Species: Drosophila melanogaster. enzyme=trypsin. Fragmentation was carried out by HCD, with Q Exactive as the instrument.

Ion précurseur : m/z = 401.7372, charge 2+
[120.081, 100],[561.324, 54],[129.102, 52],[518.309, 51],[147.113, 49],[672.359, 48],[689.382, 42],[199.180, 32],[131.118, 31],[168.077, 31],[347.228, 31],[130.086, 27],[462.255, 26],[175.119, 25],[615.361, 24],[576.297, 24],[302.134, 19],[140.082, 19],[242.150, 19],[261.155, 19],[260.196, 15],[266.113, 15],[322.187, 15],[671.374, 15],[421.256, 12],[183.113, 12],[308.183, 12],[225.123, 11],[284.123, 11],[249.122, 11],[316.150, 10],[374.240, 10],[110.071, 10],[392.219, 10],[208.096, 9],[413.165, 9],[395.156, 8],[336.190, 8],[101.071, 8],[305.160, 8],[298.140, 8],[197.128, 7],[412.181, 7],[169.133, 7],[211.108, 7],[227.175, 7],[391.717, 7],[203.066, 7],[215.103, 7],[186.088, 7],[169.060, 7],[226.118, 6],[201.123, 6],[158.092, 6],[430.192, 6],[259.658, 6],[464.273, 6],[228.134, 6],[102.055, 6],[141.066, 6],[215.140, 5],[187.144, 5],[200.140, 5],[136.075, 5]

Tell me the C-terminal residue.
Lysine (K).

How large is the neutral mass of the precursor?
That works out to 801.460 Da: (m/z − 1.00728) × 2.

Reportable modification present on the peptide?
No, nothing to report.

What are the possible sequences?
LLSDLNK, 85% or ILDNSLK, 10%
More than one sequence is compatible with the scan.

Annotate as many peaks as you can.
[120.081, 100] [unknown],[561.324, 54] [unknown],[129.102, 52] [y1-18],[518.309, 51] [unknown],[147.113, 49] [y1],[672.359, 48] [y6-17],[689.382, 42] [y6],[199.180, 32] [a2],[131.118, 31] [unknown],[168.077, 31] [unknown],[347.228, 31] [unknown],[130.086, 27] [y1-17],[462.255, 26] [unknown],[175.119, 25] [unknown],[615.361, 24] [unknown],[576.297, 24] [y5],[302.134, 19] [unknown],[140.082, 19] [unknown],[242.150, 19] [unknown],[261.155, 19] [y2],[260.196, 15] [unknown],[266.113, 15] [unknown],[322.187, 15] [unknown],[671.374, 15] [y6-18],[421.256, 12] [unknown],[183.113, 12] [unknown],[308.183, 12] [unknown],[225.123, 11] [unknown],[284.123, 11] [unknown],[249.122, 11] [unknown],[316.150, 10] [internal-LSD],[374.240, 10] [y3],[110.071, 10] [unknown],[392.219, 10] [unknown],[208.096, 9] [unknown],[413.165, 9] [unknown],[395.156, 8] [unknown],[336.190, 8] [y6-18^2+],[101.071, 8] [unknown],[305.160, 8] [unknown],[298.140, 8] [internal-LSD-18],[197.128, 7] [unknown],[412.181, 7] [unknown],[169.133, 7] [unknown],[211.108, 7] [unknown],[227.175, 7] [b2],[391.717, 7] [unknown],[203.066, 7] [unknown],[215.103, 7] [unknown],[186.088, 7] [unknown],[169.060, 7] [unknown],[226.118, 6] [unknown],[201.123, 6] [unknown],[158.092, 6] [unknown],[430.192, 6] [internal-SDLN],[259.658, 6] [unknown],[464.273, 6] [unknown],[228.134, 6] [unknown],[102.055, 6] [unknown],[141.066, 6] [unknown],[215.140, 5] [unknown],[187.144, 5] [unknown],[200.140, 5] [unknown],[136.075, 5] [unknown]